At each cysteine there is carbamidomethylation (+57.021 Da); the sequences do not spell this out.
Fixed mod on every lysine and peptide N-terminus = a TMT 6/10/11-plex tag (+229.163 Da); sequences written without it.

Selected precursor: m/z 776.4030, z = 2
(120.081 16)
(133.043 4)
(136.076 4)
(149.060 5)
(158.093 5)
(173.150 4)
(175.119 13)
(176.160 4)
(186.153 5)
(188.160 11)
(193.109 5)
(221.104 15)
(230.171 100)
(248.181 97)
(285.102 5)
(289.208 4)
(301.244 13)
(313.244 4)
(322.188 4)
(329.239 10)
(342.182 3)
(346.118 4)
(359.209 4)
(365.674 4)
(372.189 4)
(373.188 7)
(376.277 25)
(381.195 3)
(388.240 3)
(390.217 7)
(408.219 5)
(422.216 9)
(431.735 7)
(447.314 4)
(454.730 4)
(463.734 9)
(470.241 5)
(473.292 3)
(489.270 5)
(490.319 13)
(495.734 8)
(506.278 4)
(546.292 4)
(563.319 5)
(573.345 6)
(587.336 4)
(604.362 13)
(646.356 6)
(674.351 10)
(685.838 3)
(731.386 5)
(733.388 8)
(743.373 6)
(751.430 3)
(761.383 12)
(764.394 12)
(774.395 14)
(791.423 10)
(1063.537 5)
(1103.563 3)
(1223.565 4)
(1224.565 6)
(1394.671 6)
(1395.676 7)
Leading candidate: VCGQSPPFQFR
Confidence: high
Not ruled out: none close
Chemical formula: C67[13C]4H107N18[15N]O18S; Bond coverage: 7 of 10; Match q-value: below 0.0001; From protein: Calcium-binding and coiled-coil domain-containing protein 1 (Calcoco1, Q8CGU1); Taxon: Mus musculus; Measured neutral mass: 1550.791 Da
Assignments: 175.119 (y1+ +R), 322.188 (y2+ +F), 791.423 (y6+), 1063.537 (y9+ +GQS), 1223.565 (y10+ +C), 329.239 (b1+ +V), 489.270 (b2+ +C), 546.292 (b3+ +G), 674.351 (b4+ +Q), 761.383 (b5+ +S), 158.093 (y1-NH3+), 774.395 (y6-NH3+), 743.373 (b5-H2O+), 301.244 (a1+), 646.356 (a4+), 733.388 (a5+), 342.182 (int PPF), 346.118 (int CGQ), 373.188 (int PFQ), 470.241 (int PPFQ), 120.081 (Imm-F), 133.043 (Imm-C(cam)), 230.171 (cleaved tag)

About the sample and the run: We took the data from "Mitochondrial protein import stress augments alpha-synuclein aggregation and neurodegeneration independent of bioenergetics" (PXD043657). Sample origin: Mus musculus. Sample details: material: spinal cord, Triton X-100 insoluble fraction; extract: 0.5% Triton X-100 insoluble fraction. The digesting enzyme was trypsin. Spectra were acquired on Orbitrap Fusion Lumos.